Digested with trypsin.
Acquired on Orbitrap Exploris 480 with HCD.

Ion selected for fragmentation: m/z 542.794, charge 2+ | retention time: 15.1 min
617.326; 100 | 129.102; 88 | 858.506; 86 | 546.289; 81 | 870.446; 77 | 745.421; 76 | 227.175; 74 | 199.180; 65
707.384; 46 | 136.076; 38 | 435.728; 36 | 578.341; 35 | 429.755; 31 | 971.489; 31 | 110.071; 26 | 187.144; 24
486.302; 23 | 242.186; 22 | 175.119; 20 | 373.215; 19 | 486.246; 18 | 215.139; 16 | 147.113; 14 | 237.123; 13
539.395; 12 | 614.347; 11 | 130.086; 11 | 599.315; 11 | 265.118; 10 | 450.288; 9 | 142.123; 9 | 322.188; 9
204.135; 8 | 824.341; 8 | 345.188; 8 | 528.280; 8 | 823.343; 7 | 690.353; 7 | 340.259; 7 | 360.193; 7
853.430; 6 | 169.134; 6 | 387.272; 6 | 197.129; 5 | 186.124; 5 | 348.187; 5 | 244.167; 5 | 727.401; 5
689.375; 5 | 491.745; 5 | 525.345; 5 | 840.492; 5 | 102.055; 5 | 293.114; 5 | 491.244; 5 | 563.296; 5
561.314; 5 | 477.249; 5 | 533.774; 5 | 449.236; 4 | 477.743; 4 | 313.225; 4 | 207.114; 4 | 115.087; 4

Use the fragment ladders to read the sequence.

Precursor m/z 542.794 at 2+ works out to 1083.573 Da neutral mass.

We read the y series from the C-terminus, starting from water plus a proton (19.018):
y1 175.119: +156.101 = R
y2 322.188: +147.069 = F
y4 578.341: +256.153 = a mass that would fit K + Q
y5 707.384: +129.043 = E
y6 870.446: +163.062 = Y
y7 971.489: +101.043 = T
From the end of the y ladder to the whole peptide (MH+): 113.09 = L/I

Partial sequence: LTYE[gap 256.153]FR. L is written for L/I.

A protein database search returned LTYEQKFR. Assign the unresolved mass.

QK weighs 256.154, for the gap of 256.153.
Total: 1083.571 Da calculated, 1083.573 Da from the precursor.

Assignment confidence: almost certain, 99%
Annotated peaks:
175.119: y1
322.188: y2
578.341: y4
707.384: y5
870.446: y6
435.728: y6++
971.489: y7
215.139: b2
561.314: y4-NH3
689.375: y5-H2O
690.353: y5-NH3
345.188: y5-H2O++
477.249: y7-H2O++
477.743: y7-NH3++
197.129: b2-H2O
360.193: b3-H2O
187.144: a2
102.055: imm E
136.076: imm Y